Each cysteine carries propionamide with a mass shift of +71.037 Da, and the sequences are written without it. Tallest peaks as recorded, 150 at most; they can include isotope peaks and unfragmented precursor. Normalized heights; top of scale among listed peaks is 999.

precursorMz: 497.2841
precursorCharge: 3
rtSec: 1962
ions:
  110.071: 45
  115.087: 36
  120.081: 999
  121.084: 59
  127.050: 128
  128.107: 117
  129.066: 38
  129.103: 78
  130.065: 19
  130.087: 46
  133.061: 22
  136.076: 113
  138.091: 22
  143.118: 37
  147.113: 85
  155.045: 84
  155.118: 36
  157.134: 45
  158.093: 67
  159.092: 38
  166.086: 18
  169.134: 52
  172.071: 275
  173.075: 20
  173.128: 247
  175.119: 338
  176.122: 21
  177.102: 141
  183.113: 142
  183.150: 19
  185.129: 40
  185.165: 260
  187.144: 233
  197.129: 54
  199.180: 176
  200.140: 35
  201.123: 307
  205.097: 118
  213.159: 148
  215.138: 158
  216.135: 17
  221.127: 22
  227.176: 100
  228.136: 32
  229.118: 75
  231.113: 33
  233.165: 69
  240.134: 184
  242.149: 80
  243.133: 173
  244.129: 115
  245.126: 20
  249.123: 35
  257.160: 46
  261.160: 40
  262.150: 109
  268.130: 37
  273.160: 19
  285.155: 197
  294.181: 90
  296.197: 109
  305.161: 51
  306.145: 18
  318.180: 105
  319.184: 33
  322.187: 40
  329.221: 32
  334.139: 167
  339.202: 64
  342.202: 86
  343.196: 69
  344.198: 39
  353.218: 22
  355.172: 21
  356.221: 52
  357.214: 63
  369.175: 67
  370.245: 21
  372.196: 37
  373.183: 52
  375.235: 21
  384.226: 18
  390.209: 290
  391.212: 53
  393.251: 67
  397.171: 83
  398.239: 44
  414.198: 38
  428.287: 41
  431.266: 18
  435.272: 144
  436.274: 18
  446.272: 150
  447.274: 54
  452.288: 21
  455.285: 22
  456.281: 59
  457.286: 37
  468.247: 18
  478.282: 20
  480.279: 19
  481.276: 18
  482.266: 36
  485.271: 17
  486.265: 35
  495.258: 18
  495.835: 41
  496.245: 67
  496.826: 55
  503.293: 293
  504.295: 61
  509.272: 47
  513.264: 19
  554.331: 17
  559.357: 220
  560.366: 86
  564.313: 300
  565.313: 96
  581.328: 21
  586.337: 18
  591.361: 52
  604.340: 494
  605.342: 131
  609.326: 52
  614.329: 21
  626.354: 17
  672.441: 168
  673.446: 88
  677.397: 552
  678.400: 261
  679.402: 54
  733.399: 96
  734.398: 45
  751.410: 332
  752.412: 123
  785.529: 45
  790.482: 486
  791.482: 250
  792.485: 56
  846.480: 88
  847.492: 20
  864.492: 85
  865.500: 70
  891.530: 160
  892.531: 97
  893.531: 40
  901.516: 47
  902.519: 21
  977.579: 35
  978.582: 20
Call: GNLEVLLFTIQSR, high, 99%
Modified residues: none | Calculated mass: 1488.8300 Da | Precursor mass error: +0.3 ppm | Intensity explained: 35% | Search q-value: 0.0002 | Protein match: Spectrin beta chain, erythrocytic (SPTB, P11277) | Protein positions: 360-372 | Species: Homo sapiens
Identified fragments:
imm F	120.081
y5	604.340
y1	175.119
y6	751.410
y4	503.293
y3	390.209
b2	172.071
b3	285.155
y5+i	605.342
y6+i	752.412
y2	262.150
y6-18	733.399
y7-18	846.480
LEV internal	342.202
y7	864.492
b2-17	155.045
b4-17	397.171
y7+i	865.500
TIQ internal	343.196
y1-17	158.093
y4+i	504.295
imm F+i	121.084
y3+i	391.212
b6-17	609.326
y3-17	373.183
a3	257.160
y6-18+i	734.398
b4	414.198
y3-18	372.196
b3-17	268.130
y8	977.579
y4-17	486.265
LEVL internal	455.285
y1+i	176.122
y2-17	245.126
y8+i	978.582
b2+i	173.075
b5	513.264
b5-18	495.258
a5	485.271
b6	626.354
Probably mixed in: VTILELFR, charge 2, m/z 495.80; its peaks: b2 201.123, y2 322.187, y3 435.272, y4 564.313, y5 677.397, y6 790.482, y7 891.530

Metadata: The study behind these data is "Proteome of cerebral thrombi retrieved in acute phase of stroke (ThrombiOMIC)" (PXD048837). The sample comes from Homo sapiens. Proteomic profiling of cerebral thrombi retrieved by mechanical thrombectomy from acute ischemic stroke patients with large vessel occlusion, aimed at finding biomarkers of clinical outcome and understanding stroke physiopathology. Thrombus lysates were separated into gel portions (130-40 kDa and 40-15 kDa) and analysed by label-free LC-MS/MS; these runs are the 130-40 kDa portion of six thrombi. Sample conditions: material: cerebral thrombus; clinical group: acute ischemic stroke with large vessel occlusion; treatment: mechanical thrombectomy; extract: gel portion 130-40 kDa, in-gel tryptic digest. The protease used was trypsin. The measurements used Q Exactive as the mass spectrometer and HCD for fragmentation.